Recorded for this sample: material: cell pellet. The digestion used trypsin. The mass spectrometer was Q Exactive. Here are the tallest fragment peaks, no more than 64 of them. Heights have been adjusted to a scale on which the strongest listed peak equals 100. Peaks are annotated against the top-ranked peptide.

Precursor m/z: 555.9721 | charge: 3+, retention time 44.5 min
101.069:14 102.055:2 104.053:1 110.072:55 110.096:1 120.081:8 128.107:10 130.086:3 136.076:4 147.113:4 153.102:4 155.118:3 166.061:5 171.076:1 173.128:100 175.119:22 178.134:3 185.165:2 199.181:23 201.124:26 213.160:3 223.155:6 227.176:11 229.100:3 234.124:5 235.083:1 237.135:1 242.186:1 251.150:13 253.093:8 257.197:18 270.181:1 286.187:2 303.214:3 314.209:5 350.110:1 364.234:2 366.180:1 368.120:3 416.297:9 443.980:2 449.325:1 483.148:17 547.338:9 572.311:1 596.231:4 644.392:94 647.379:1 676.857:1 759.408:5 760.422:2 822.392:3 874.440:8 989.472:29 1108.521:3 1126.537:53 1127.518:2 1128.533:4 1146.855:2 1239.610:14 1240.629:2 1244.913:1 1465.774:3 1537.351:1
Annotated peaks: 175.119 is y_1 +R, 303.214 is y_2 +K, 416.297 is y_3 +L, 547.338 is y_4 +M, 644.392 is y_5 +P, 759.408 is y_6 +D, 874.440 is y_7 +D, 989.472 is y_8 +D, 1126.537 is y_9 +H, 1239.610 is y_10 +L, 676.857 is y_11²⁺ +I, 1465.774 is y_12 +L, 201.124 is b_2 +TV, 314.209 is b_3 +L, 286.187 is y_2-NH3, 1108.521 is y_9-H2O, 173.128 is a_2, 185.165 is int(VL-CO), 199.181 is int(LI-CO), 213.160 is int(VL), 223.155 is int(LH-CO), 227.176 is int(LI), 229.100 is int(PM), 242.186 is int(LK), 251.150 is int(LH), 253.093 is int(HD), 364.234 is int(ILH), 366.180 is int(LHD), 368.120 is int(HDD), 483.148 is int(HDDD), 104.053 is imm(M), 110.072 is imm(H)
Matches:
1. TVLILHDDDPMLKR (confident)
Modifications: none
Share of listed intensity explained: 82%
Bonds covered: 12 of 13
Protein: Large ribosomal subunit protein uL4 (rplD, A0A0B7H216)
Measured neutral mass: 1664.894 Da
Order taken from the database: T1-V2